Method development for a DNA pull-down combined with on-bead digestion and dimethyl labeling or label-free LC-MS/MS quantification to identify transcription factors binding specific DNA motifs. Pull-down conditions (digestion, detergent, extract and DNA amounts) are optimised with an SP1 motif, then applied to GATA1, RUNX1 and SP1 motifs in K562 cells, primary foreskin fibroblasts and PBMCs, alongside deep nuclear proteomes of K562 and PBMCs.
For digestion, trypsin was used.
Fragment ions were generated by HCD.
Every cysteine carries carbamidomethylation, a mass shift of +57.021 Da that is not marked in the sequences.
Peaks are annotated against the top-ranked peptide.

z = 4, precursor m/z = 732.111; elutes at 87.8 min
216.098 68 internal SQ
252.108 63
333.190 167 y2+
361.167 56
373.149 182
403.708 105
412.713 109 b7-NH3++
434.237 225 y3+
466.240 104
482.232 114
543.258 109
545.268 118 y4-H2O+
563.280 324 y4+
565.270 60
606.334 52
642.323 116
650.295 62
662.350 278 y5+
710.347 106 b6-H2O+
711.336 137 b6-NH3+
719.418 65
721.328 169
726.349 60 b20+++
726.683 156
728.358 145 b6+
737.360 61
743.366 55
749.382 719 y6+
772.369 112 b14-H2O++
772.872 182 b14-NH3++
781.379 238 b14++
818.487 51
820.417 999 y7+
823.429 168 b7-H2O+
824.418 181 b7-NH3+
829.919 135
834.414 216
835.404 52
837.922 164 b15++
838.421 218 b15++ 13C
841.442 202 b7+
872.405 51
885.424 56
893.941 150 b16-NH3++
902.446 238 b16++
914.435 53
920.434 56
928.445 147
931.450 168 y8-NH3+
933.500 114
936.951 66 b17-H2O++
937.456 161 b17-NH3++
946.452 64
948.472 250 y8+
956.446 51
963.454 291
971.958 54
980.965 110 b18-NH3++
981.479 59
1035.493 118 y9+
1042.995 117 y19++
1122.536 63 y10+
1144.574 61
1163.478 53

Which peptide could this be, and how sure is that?
* QKDNLELPSAEHQAIESSQASVETWK	high, 99%